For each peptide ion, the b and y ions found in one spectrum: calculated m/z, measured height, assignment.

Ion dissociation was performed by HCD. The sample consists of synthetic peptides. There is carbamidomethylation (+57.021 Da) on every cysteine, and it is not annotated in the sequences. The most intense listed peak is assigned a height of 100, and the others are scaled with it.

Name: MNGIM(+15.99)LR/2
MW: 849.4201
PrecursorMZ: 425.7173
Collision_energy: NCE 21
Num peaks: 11
175.119 7 y1
246.091 42 b2
288.203 9 y2
303.112 10 b3
303.176 3 y5++
360.197 15 y6++
416.196 2 b4
435.238 47 y3
548.323 11 y4
605.344 100 y5
719.387 67 y6

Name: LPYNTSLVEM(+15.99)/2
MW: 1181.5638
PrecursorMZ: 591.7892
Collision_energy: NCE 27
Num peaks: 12
166.053 100 y1
211.144 3 b2
295.096 35 y2
374.207 2 b3
394.164 9 y3
488.250 3 b4
507.248 1 y4
589.298 4 b5
676.330 17 b6
789.414 19 b7
888.483 23 b8
1017.525 25 b9

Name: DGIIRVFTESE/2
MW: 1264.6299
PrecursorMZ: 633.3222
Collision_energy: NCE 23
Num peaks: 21
148.060 100 y1
173.056 2 b2
235.092 85 y2
286.140 15 b3
364.135 12 y3
399.224 5 b4
401.235 3 b7++
465.183 27 y4
516.280 16 b9++
547.298 4 y9++
555.325 11 b5
559.796 30 b10++
575.809 3 y10++
612.251 11 y5
654.393 16 b6
801.462 45 b7
867.421 16 y7
902.509 25 b8
980.505 17 y8
1031.552 66 b9
1118.584 45 b10

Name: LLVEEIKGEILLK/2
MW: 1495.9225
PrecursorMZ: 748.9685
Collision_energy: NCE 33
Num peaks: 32
147.113 39 y1
227.175 100 b2
260.197 35 y2
326.244 16 b3
373.281 13 y3
400.766 2 y7++
455.286 11 b4
457.308 1 y8++
486.365 11 y4
506.290 3 b9++
521.829 6 y9++
562.832 3 b10++
584.329 24 b5
586.350 23 y10++
615.408 3 y5
619.374 1 b11++
635.884 62 y11++
672.429 42 y6
692.427 22 y12++
697.413 10 b6
800.524 34 y7
825.508 3 b7
882.529 3 b8
913.608 24 y8
1011.572 24 b9
1042.651 25 y9
1124.656 22 b10
1171.693 40 y10
1237.740 12 b11
1270.762 28 y11
1350.824 4 b12
1383.846 2 y12

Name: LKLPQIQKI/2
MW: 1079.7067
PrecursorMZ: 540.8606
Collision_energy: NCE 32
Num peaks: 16
132.102 6 y1
242.186 51 b2
260.197 19 y2
355.270 39 b3
363.729 8 y6++
388.255 9 y3
420.271 3 y7++
475.313 1 b8++
484.319 15 y8++
501.340 11 y4
629.398 4 y5
693.466 3 b6
726.451 100 y6
821.524 8 b7
839.535 48 y7
967.630 4 y8

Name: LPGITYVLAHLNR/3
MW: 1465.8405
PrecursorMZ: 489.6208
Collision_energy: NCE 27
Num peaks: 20
211.144 13 b2
268.166 17 b3
270.156 13 y4++
289.162 4 y2
305.675 9 y5++
362.217 9 y6++
402.246 17 y3
411.751 9 y7++
493.283 13 y8++
539.305 30 y4
543.806 57 y9++
600.348 17 y10++
610.342 35 y5
628.859 100 y11++
677.385 83 y12++
723.426 26 y6
744.429 9 b7
822.494 13 y7
985.558 9 y8
1086.605 9 y9